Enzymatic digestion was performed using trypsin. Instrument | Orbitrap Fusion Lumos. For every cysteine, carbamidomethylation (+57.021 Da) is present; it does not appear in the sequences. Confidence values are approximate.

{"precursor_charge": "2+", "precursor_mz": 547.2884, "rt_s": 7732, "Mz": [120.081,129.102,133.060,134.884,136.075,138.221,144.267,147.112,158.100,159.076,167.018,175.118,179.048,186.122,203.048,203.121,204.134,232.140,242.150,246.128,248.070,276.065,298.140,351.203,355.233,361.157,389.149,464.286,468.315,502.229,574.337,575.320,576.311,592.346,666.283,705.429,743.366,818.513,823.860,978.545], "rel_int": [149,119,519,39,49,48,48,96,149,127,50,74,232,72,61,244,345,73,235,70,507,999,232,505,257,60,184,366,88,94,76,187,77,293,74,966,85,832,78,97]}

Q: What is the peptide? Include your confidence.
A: N[Deamidated]CILQLFGK, very high

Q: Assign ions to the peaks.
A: 147.11 -> y1 +K; 204.13 -> y2 +G; 351.20 -> y3 +F; 464.29 -> y4 +L; 592.35 -> y5 +Q; 705.43 -> y6 +L; 818.51 -> y7 +I; 978.55 -> y8 +C; 276.07 -> b2 +N[Deamidated]C; 389.15 -> b3 +I; 502.23 -> b4 +L; 129.10 -> y1-H2O; 186.12 -> y2-H2O; 575.32 -> y5-NH3; 248.07 -> a2; 361.16 -> a3; 242.15 -> internal-LQ; 355.23 -> internal-ILQ; 468.32 -> internal-ILQL; 120.08 -> immonium F